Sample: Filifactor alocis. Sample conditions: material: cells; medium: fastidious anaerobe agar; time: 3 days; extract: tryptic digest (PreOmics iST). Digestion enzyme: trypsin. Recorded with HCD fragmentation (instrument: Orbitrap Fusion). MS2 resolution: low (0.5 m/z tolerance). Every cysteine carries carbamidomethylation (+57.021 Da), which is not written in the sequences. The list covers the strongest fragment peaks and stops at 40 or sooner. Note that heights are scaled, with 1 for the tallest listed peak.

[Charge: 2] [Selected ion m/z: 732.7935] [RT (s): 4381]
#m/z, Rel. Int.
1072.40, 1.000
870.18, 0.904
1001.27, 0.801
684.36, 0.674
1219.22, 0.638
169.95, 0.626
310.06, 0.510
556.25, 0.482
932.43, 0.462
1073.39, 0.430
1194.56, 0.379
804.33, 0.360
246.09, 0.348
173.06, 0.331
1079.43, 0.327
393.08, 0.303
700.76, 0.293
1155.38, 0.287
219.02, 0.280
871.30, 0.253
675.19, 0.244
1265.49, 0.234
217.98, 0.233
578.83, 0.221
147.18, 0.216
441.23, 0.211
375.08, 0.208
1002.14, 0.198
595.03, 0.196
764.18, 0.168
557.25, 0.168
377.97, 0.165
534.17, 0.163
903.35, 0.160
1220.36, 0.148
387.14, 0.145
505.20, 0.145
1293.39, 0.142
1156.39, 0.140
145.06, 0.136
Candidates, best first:
  NMM(ox)AMWQDMYK (confidence 99%)
PTMs: oxidation on M3 | Elemental formula: C62H93N15O18S4 | Matched intensity: 64% | Backbone bonds with an ion: 9 of 10 | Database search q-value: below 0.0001 | Protein match: Poly(3-hydroxyalkanoate) polymerase subunit PhaE (phaE, D6GU10) | Residues: 15-25 | Observed mass: 1463.572 Da | Stretches of unproven order: N1-M2
Peak assignments:
147.18	y1
217.98	a2
246.09	b2
310.06	y2
375.08	b3-H2O
393.08	b3
441.23	y3
556.25	y4
557.25	y4 iso1
595.03	b5
684.36	y5
764.18	b6-NH3
870.18	y6
871.30	y6 iso1
1001.27	y7
1002.14	y7 iso1
1072.40	y8
1073.39	y8 iso1
1155.38	b9
1156.39	b9 iso1
1219.22	y9
1220.36	y9 iso1